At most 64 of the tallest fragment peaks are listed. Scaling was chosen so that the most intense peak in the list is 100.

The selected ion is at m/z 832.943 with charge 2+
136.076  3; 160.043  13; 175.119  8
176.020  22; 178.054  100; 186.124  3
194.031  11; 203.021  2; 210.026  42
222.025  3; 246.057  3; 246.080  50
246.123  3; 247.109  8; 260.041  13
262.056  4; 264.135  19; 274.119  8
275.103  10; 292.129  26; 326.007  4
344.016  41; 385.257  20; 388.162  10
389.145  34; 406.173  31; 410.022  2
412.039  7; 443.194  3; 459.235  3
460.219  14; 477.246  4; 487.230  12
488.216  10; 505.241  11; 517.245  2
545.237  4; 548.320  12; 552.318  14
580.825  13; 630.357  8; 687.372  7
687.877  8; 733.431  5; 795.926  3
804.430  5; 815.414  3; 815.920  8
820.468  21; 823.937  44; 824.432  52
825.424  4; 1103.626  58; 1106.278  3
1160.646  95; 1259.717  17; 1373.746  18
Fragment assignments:
ion	m/z
y10	1160.646
y9	1103.626
prec-NH3 2+	824.432
prec-H2O 2+	823.937
b3-NH3	389.145
b3	406.173
b2	292.129
y6	820.468
y3	385.257
a2	264.135
y12	1373.746
y11	1259.717
y9 2+	552.318
y10 2+	580.825
y4	548.320
b4-H2O	487.230
b4	505.241
b4-NH3	488.216
b2-NH3	275.103
b3-H2O	388.162
y11 2+	630.357
y1	175.119
y12 2+ isotope	687.877
b2-H2O	274.119
y12 2+	687.372
y5	733.431
b5-NH3	545.237
a4	477.246
imm(Y)	136.076
Proposed sequence: QYNVGPSVSK(+57.02)YPLR
How sure: good
Chemical formula: C75H117N21O22 | Monoisotopic mass: 1663.8682 Da | Share of listed intensity explained: 60% | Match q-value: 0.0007 | Protein: Fibronectin (FN1, P02751) | Order taken from the database: Q1-Y2, P6-V8, P12-L13

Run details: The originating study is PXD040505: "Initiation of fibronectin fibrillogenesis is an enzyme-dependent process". The biological source of the sample is Homo sapiens. The protein sample was treated with trypsin for digestion. The experiment used HCD for fragmentation.